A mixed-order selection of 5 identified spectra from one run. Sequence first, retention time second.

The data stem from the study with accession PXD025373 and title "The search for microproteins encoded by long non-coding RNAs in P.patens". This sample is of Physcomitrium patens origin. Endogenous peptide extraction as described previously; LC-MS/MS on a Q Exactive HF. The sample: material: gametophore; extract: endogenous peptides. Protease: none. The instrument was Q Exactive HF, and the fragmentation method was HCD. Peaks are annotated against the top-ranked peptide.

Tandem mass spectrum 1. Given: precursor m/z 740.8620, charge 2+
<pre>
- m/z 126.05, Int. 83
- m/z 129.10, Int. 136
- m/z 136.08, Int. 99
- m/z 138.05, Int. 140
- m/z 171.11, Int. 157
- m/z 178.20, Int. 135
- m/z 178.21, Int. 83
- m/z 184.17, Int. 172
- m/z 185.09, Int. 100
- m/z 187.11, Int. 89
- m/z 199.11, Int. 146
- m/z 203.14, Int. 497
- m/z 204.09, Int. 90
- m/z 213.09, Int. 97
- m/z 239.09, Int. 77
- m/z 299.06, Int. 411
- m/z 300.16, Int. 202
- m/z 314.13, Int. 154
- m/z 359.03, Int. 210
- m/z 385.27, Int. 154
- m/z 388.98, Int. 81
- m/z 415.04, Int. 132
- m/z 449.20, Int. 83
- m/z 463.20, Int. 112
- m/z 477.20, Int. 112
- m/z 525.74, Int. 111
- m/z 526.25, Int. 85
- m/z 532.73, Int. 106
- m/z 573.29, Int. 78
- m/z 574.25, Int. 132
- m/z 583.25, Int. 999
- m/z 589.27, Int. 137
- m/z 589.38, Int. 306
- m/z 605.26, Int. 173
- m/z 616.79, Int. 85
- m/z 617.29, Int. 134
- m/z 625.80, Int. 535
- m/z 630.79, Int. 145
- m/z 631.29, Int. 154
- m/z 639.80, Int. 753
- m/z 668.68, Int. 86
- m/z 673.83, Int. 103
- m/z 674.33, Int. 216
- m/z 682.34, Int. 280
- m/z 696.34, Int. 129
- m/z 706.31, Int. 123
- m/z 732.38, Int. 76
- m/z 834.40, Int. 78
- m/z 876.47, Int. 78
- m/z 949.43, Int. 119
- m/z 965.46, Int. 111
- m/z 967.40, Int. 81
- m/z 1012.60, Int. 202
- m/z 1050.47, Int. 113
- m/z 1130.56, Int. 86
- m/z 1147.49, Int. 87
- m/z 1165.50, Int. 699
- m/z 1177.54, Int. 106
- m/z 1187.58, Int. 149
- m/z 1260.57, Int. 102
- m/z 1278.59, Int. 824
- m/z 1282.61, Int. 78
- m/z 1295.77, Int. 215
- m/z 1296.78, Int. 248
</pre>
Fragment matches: 136.08 = Y immonium | 171.11 = a2 | 185.09 = internal PD-CO | 199.11 = b2 | 203.14 = y2 | 213.09 = internal PD | 314.13 = b3 | 449.20 = a4 | 477.20 = b4 | 525.74 = b9++ | 574.25 = b10-H2O++ | 583.25 = b10++ | 605.26 = b5 | 630.79 = b11-H2O++ | 631.29 = b11-H2O++ 13C | 639.80 = b11++ | 696.34 = b12++ | 706.31 = b6 | 834.40 = b7 | 876.47 = y8 | 949.43 = b8 | 1050.47 = b9 | 1147.49 = b10-H2O | 1165.50 = b10 | 1260.57 = b11-H2O | 1278.59 = b11 | 1282.61 = y11
Sequence: TPDYQTKDTDILA
Confidence in the match: 99%
Other contenders: n/a
Retention time: 37.8 min

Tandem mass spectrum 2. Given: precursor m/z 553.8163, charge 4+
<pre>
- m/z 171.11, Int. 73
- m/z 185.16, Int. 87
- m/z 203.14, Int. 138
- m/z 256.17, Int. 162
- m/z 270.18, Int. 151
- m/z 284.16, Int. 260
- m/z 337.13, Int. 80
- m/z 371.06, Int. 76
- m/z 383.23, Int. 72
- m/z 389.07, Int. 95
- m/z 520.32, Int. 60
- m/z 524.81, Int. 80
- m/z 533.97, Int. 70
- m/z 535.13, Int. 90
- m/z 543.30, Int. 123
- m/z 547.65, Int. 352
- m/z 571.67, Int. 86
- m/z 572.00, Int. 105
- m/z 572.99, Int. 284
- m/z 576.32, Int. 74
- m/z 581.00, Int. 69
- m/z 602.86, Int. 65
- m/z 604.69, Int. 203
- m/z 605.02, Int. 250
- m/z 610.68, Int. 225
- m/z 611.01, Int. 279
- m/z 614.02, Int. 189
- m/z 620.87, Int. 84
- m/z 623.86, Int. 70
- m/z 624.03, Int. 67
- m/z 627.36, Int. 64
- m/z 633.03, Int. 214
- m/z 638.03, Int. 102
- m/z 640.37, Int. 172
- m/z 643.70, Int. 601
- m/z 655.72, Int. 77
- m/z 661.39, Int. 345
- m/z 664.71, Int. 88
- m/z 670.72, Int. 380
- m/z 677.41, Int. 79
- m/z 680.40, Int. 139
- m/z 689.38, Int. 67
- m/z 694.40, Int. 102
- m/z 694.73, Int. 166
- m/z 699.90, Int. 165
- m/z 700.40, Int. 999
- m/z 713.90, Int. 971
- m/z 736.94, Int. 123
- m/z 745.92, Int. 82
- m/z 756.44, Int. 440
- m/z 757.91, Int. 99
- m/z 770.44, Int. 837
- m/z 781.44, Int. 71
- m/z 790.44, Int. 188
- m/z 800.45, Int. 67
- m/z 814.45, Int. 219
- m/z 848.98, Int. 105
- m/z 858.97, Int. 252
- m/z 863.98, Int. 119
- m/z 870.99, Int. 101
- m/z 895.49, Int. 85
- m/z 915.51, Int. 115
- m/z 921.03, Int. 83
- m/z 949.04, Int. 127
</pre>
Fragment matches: 203.14 = y2 | 256.17 = a3 | 270.18 = internal GLV | 284.16 = b3 | 383.23 = b4 | 572.99 = y15+++ | 610.68 = y16+++ | 611.01 = y16+++ 13C | 643.70 = y17+++ | 700.40 = y19+++ | 781.44 = y7 | 790.44 = y14++ | 858.97 = y15++ | 895.49 = y8 | 915.51 = y16++
Sequence: [Acetyl]-AGLVIHSQKVNKNSYKSLIA
Confidence in the match: 99%
Other contenders: n/a
Retention time: 46.9 min

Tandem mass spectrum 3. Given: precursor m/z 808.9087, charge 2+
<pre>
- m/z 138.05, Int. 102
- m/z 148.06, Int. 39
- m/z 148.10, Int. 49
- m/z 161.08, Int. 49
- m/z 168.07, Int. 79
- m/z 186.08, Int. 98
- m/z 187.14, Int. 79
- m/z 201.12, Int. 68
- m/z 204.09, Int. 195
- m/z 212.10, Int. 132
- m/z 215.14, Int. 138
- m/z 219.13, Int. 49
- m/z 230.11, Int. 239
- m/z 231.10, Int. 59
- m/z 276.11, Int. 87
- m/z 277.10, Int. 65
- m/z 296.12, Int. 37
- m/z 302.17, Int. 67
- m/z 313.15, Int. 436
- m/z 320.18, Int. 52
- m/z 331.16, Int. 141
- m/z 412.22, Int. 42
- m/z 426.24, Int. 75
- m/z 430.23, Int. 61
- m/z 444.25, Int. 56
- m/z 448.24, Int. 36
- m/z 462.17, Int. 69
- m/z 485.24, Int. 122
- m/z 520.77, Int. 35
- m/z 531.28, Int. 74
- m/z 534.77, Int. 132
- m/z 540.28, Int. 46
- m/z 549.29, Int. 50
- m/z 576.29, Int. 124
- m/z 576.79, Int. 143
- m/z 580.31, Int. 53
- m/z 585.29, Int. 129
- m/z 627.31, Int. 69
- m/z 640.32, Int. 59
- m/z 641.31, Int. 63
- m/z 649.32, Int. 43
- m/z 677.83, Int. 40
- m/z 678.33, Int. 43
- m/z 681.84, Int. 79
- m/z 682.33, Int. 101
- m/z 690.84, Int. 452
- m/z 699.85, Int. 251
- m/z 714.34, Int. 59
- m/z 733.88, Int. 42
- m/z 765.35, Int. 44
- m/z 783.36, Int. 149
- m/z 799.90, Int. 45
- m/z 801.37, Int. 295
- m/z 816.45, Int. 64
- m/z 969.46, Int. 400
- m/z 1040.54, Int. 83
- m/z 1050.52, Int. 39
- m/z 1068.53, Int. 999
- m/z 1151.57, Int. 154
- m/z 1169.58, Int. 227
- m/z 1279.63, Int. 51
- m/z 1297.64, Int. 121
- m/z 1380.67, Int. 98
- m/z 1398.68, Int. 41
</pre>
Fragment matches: 187.14 = internal TL-CO | 201.12 = b2 | 212.10 = internal TQ-H2O | 215.14 = internal TL | 219.13 = y2 | 230.11 = internal TQ | 302.17 = b3 | 313.15 = internal TQT-H2O | 320.18 = y3 | 331.16 = internal TQT | 430.23 = y4-H2O | 444.25 = internal TQTL | 448.24 = y4 | 485.24 = b10++ | 531.28 = y5-H2O | 534.77 = b11++ | 540.28 = b5 | 549.29 = y5 | 576.29 = b12-H2O++ | 576.79 = b12-H2O++ 13C | 585.29 = b12++ | 627.31 = b6 | 640.32 = b13-H2O++ | 649.32 = b13++ | 690.84 = b14-H2O++ | 699.85 = b14++ | 714.34 = b7 | 783.36 = b8-H2O | 799.90 = prec-H2O++ | 801.37 = b8 | 816.45 = y8 | 969.46 = b10 | 1040.54 = a11 | 1050.52 = b11-H2O | 1068.53 = b11 | 1151.57 = b12-H2O | 1169.58 = b12 | 1279.63 = b13-H2O | 1297.64 = b13 | 1380.67 = b14-H2O | 1398.68 = b14
Sequence: VTTTHSSSPAVTQTLS
Confidence in the match: 99%
Other contenders: n/a
Retention time: 21.9 min

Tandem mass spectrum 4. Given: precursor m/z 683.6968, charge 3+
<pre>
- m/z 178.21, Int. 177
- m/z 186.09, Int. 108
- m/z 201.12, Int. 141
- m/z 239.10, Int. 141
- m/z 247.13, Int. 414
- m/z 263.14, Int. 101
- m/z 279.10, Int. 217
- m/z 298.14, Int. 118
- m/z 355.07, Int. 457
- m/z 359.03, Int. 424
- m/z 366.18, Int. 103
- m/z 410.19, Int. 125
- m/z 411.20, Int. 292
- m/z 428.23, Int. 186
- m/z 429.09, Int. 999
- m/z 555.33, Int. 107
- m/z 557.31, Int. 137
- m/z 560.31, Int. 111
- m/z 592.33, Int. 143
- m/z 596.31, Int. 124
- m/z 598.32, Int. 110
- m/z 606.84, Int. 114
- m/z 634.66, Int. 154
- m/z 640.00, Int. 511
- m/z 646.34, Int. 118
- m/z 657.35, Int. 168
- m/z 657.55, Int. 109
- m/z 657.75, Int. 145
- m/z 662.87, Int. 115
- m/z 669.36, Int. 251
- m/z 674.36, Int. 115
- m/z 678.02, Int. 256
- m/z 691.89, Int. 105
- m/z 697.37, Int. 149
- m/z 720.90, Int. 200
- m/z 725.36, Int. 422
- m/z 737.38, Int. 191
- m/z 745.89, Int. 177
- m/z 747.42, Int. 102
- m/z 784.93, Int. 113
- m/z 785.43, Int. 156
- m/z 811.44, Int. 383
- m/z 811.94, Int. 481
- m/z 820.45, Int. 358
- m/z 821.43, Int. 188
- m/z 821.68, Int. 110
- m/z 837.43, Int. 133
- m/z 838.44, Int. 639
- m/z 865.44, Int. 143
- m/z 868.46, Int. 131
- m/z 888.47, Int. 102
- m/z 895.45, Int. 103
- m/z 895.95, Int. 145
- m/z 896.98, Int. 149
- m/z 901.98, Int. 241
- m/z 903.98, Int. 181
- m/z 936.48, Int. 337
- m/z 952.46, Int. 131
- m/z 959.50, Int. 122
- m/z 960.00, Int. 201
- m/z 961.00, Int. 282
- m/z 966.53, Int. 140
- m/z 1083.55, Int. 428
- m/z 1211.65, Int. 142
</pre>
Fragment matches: 186.09 = internal NA | 247.13 = y2 | 263.14 = b5++ | 279.10 = internal YD | 298.14 = internal PAE | 410.19 = y3 | 411.20 = b4-NH3 | 428.23 = b4 | 557.31 = b10++ | 596.31 = b6 | 662.87 = y11++ | 678.02 = prec-NH3+++ | 720.90 = b13++ | 725.36 = b7 | 737.38 = y6 | 784.93 = b14++ | 785.43 = b14++ 13C | 811.44 = y14++ | 811.94 = b15-NH3++ | 820.45 = b15++ | 838.44 = b8 | 865.44 = y7 | 868.46 = y15++ | 895.45 = y16-NH3++ | 895.95 = y16-NH3++ 13C | 901.98 = b16++ | 903.98 = y16++ | 936.48 = y8 | 959.50 = b17++ | 960.00 = b17++ 13C | 961.00 = y17++ | 966.53 = b9 | 1083.55 = y9 | 1211.65 = y10
Sequence: KNANPAELKFAQKQAYDL
Confidence in the match: 99%
Other contenders: n/a
Retention time: 40.8 min

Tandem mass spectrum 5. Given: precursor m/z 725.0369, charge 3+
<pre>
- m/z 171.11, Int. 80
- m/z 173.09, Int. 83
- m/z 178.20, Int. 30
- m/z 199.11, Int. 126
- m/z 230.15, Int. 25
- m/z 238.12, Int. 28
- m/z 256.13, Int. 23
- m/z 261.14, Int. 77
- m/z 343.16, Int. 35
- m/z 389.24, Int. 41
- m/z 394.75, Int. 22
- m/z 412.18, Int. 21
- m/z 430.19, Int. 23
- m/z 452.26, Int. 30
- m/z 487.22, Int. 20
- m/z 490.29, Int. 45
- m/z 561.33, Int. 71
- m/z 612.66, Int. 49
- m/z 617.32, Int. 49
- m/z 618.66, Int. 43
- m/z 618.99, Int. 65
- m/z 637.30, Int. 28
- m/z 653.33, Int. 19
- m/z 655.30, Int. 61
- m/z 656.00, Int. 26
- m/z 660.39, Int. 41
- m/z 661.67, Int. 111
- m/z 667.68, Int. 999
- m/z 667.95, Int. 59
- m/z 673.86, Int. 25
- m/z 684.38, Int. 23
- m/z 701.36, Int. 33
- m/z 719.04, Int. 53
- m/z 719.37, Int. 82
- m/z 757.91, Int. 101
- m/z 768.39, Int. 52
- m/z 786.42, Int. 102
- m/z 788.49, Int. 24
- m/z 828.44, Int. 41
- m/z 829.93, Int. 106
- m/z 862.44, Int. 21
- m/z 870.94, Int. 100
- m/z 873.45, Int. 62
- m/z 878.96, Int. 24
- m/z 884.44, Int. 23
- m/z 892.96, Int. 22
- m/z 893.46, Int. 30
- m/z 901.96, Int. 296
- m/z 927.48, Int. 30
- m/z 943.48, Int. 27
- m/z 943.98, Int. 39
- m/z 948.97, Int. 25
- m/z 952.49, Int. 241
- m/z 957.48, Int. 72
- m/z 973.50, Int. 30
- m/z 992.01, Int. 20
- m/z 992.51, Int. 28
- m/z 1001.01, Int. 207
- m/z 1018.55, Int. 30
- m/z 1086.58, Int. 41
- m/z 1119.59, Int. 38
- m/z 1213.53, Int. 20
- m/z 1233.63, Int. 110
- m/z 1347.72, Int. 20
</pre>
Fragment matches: 171.11 = internal VA | 173.09 = b2 | 199.11 = internal TP | 230.15 = internal TK | 238.12 = internal PTG-H2O | 256.13 = internal PTG | 261.14 = y2 | 343.16 = internal PTGS | 389.24 = y3 | 394.75 = y7++ | 430.19 = internal PTGSS | 452.26 = y8++ | 487.22 = internal PTGSSG | 490.29 = y4 | 561.33 = y5 | 617.32 = y11++ | 660.39 = y6 | 667.68 = y20+++ | 673.86 = y12++ | 701.36 = y21+++ | 719.04 = prec-H2O+++ | 719.37 = prec-NH3+++ | 757.91 = y14++ | 786.42 = y15++ | 788.49 = y7 | 829.93 = y16++ | 873.45 = y17++ | 892.96 = y18-H2O++ | 893.46 = y18-NH3++ | 901.96 = y18++ | 943.48 = y19-H2O++ | 943.98 = y19-NH3++ | 952.49 = y19++ | 992.01 = y20-H2O++ | 992.51 = y20-NH3++ | 1001.01 = y20++ | 1018.55 = y9 | 1119.59 = y10 | 1233.63 = y11
Sequence: ATPTGSSGPAINTDDKVATKIE
Confidence in the match: 99%
Other contenders: n/a
Retention time: 29.3 min